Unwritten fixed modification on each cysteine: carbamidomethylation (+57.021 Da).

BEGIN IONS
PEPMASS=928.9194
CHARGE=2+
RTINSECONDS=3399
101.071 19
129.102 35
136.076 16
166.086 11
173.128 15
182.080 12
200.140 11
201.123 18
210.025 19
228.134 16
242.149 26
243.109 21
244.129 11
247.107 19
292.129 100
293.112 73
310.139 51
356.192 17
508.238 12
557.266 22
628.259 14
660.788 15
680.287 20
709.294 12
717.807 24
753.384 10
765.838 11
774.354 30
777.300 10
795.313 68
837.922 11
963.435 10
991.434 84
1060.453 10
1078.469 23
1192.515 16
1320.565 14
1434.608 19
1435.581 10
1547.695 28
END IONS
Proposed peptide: KDTYGDDPVSNQNIQY (confidence 0.99)
Molecular formula: C79H117N21O31; Calculated monoisotopic mass: 1855.8224 Da; Precursor error: +1.0 ppm; Share of listed intensity explained: 81%; Bonds covered: 11 of 15; From protein: [Pyruvate dehydrogenase (acetyl-transferring)] kinase isozyme 2, mitochondrial (PDK2, Q15119); Position in protein: 138-153; Residues the ladder does not order: K1-D2, T3-Y4, G5-D6, P8-V9
Annotation: 101.071 = imm(Q) | 136.076 = imm(Y) | 182.080 = y1 | 200.140 = internal-NI-CO | 228.134 = internal-NI | 242.149 = internal-IQ | 243.109 = internal-NQ | 244.129 = b2 | 292.129 = y2-H2O | 293.112 = y2-NH3 | 310.139 = y2 | 356.192 = internal-QNI | 508.238 = b4 | 660.788 = b12^2+ | 680.287 = b6 | 709.294 = b13-NH3^2+ | 717.807 = b13^2+ | 765.838 = b14-NH3^2+ | 774.354 = b14^2+ | 777.300 = b7-H2O | 795.313 = b7 | 963.435 = a9 | 991.434 = b9 | 1060.453 = b10-H2O | 1078.469 = b10 | 1192.515 = b11 | 1320.565 = b12 | 1434.608 = b13 | 1547.695 = b14

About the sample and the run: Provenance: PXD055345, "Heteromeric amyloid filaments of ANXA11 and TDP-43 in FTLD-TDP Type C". Sample organism: Homo sapiens. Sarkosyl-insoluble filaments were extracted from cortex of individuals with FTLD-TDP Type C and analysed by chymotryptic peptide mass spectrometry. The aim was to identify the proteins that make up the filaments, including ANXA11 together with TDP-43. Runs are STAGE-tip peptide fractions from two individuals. Sample conditions: material: prefrontal cortex, sarkosyl-insoluble filament extract; clinical group: FTLD-TDP type C; extract: sarkosyl-insoluble, chymotrypsin digest; fraction: 1. The peptides come from proteins digested with chymotrypsin. The instrument in this experiment was Q Exactive Plus; ions were fragmented by HCD.